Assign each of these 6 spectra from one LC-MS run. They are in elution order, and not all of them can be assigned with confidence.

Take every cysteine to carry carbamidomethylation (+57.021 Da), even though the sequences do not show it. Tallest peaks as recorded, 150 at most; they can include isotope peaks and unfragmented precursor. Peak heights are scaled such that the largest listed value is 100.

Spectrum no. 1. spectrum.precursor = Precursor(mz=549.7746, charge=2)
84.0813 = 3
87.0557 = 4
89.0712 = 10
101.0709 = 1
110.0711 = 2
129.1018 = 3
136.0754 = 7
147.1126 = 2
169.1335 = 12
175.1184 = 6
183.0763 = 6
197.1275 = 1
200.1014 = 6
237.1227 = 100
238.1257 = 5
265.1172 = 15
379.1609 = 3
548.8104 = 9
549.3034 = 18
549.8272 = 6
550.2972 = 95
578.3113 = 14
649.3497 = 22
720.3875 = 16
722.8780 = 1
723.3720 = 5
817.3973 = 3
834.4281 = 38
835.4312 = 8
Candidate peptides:
* TYNAAGTTTAK (99%)
Modified residues: none | Share of listed intensity explained: 59% | Bonds covered: 5 of 10 | From protein: Outer membrane ferric siderophore receptor (PP_0861, Q88PI9) | Organism: Pseudomonas putida
Assignments: 237.1227 [a2] | 834.4281 [y9] | 649.3497 [y7] | 720.3875 [y8] | 265.1172 [b2] | 578.3113 [y6] | 835.4312 [y9+i] | 136.0754 [imm. Y] | 200.1014 [int AAG] | 238.1257 [a2+i] | 87.0557 [imm. N] | 129.1018 [y1-H2O] | 84.0813 [imm. K-NH3] | 379.1609 [b3] | 817.3973 [y9-NH3] | 147.1126 [y1]

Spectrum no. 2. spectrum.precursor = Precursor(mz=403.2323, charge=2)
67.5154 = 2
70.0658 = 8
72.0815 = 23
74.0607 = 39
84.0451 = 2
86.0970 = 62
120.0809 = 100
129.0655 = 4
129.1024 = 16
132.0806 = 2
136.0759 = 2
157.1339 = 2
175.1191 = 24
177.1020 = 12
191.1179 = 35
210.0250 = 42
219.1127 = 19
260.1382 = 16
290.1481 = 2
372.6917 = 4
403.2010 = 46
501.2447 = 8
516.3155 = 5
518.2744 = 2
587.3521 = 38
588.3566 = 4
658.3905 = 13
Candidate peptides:
* FAALLDR (70%)
* AFAEVLR (30%)
Assignments under the best match: 120.0809 [imm. F] | 86.0970 [imm. L/I] | 587.3521 [y5] | 191.1179 [a2] | 175.1191 [y1] | 219.1127 [b2] | 658.3905 [y6] | 516.3155 [b5] | 588.3566 [y5+i] | 290.1481 [b3]

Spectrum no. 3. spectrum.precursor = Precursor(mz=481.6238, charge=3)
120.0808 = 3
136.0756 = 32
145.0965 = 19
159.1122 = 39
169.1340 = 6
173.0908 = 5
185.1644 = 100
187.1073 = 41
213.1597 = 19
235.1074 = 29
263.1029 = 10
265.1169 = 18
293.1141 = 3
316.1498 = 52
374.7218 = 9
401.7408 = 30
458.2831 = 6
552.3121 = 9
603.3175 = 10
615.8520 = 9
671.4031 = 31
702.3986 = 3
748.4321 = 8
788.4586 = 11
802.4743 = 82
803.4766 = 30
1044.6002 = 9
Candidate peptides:
* LVSVELPTTISRK (90%)
Modified residues: none | Share of listed intensity explained: 67% | Bonds covered: 4 of 12 | From protein: Elongation factor P (efp, Q88LS0) | Organism: Pseudomonas putida
Assignments: 185.1644 [a2] | 802.4743 [y7] | 316.1498 [int SVE] | 187.1073 [int VS] | 159.1122 [int VS-CO] | 401.7408 [y7^2] | 803.4766 [y7+i] | 213.1597 [b2] | 1044.6002 [y9] | 615.8520 [y11^2] | 458.2831 [y8^2]

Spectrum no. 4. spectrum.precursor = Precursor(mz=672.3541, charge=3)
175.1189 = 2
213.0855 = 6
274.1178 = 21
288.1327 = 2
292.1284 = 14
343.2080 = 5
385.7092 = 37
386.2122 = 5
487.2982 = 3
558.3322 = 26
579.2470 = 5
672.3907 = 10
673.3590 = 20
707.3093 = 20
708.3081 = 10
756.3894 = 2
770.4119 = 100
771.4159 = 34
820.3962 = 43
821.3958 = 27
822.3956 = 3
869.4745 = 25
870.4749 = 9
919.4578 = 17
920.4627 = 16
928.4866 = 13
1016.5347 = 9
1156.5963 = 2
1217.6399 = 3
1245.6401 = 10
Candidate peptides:
* VELREELFASAPDAAALGR (90%)
Modified residues: none | Share of listed intensity explained: 57% | Bonds covered: 8 of 18 | From protein: Epimerase (kguE, Q88HH8) | Organism: Pseudomonas putida
Assignments: 770.4119 [y8] | 385.7092 [y8^2] | 771.4159 [y8+i] | 558.3322 [y6] | 869.4745 [b7] | 928.4866 [y10] | 1245.6401 [b11] | 1016.5347 [b8] | 870.4749 [b7+i] | 213.0855 [int PD] | 386.2122 [y8^2+i] | 487.2982 [y5] | 756.3894 [b6] | 1156.5963 [b10-H2O] | 175.1189 [y1]

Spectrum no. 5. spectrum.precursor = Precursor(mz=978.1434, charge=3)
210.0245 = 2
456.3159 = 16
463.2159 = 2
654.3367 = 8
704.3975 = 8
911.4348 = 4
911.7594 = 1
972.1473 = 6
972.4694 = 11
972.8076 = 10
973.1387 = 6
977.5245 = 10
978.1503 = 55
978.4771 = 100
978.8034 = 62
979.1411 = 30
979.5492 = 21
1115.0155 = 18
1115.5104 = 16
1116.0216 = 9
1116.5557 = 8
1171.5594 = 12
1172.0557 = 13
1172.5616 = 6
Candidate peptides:
* LSFDKLSSVFLSSTNHEEEQPCHLK (60%)
Assignments: 1115.0155 [y19^2] | 1115.5104 [y19^2+i] | 1172.0557 [y20^2+i] | 1171.5594 [y20^2] | 972.4694 [prec-NH3^3] | 972.8076 [prec-NH3^3+i] | 1116.0216 [y19^2+2i] | 704.3975 [b6] | 654.3367 [y5] | 1172.5616 [y20^2+2i] | 972.1473 [prec-H2O^3] | 973.1387 [prec-NH3^3+2i] | 911.4348 [y7] | 463.2159 [b4]

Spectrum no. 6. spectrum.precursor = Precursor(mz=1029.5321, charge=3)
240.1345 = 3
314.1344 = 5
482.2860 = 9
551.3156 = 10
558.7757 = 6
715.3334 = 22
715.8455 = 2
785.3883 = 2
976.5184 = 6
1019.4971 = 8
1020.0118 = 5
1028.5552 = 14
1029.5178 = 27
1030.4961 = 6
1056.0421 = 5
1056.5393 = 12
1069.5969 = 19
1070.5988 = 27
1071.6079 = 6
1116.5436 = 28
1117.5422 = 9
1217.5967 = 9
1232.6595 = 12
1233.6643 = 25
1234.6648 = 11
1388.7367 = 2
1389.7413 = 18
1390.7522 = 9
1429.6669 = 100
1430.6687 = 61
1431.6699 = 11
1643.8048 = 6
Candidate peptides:
* LSGASLGNLYPLTGVTLPDTPAYSTDGHLR (90%)
Modified residues: none | Share of listed intensity explained: 61% | Bonds covered: 8 of 29 | From protein: Uncharacterized protein YhjG (yhjG, Q88DG8) | Organism: Pseudomonas putida
Assignments: 1429.6669 [y13] | 1430.6687 [y13+i] | 1116.5436 [y10] | 715.3334 [y13^2] | 1056.5393 [b11-NH3] | 1431.6699 [y13+2i] | 1217.5967 [y11] | 482.2860 [y4] | 1117.5422 [y10+i] | 1019.4971 [y9] | 558.7757 [y10^2] | 976.5184 [b10] | 1643.8048 [y15] | 1056.0421 [y20^2] | 314.1344 [int PDT] | 240.1345 [b3-H2O] | 785.3883 [y7]

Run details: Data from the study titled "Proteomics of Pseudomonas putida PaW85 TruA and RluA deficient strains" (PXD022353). The biological source of the sample is Pseudomonas putida KT2440. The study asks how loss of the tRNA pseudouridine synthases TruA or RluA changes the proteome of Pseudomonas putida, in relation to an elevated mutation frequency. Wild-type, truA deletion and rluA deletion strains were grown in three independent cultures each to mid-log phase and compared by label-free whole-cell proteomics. Proteins were digested with trypsin. Analysis was carried out on LTQ Orbitrap XL.